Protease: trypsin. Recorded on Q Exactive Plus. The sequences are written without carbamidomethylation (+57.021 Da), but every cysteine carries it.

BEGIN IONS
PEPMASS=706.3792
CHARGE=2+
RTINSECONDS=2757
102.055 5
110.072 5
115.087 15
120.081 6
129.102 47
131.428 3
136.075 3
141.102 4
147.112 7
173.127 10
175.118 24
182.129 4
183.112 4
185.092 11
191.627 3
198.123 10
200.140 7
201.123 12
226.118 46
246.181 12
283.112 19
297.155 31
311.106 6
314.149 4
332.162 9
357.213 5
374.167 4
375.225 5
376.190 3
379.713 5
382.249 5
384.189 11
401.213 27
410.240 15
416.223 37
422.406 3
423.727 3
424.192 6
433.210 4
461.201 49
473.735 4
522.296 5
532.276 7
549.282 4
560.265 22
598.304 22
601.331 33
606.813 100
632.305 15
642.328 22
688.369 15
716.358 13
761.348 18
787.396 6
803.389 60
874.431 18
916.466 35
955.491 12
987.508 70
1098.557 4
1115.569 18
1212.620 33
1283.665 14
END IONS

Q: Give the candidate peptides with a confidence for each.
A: KAPQAISDTVPER (0.99)

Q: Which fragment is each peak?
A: 102.06 -> imm. E, 173.13 -> IS-CO internal, 175.12 -> y1, 182.13 -> b2-H2O, 183.11 -> b2-NH3, 198.12 -> PQ-CO internal, 200.14 -> b2, 201.12 -> IS internal, 226.12 -> PQ internal, 297.16 -> APQ internal, 384.19 -> y3-NH3, 401.21 -> y3, 410.24 -> PQAI internal, 549.28 -> y10-H2O(2+), 598.30 -> y11-NH3(2+), 601.33 -> y5, 606.81 -> y11(2+), 642.33 -> y12(2+), 716.36 -> y6, 803.39 -> y7, 916.47 -> y8, 987.51 -> y9, 1115.57 -> y10, 1212.62 -> y11, 1283.67 -> y12

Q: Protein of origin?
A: RNA polymerase II elongation factor ELL2 (Ell2, Q3UKU1), residues 168 to 180.

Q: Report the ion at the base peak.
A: The ion y11(2+) accounts for m/z 606.813: the last 11 residues (PQAISDTVPER), charge 2+.

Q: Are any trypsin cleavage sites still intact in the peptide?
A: 1, namely after K1.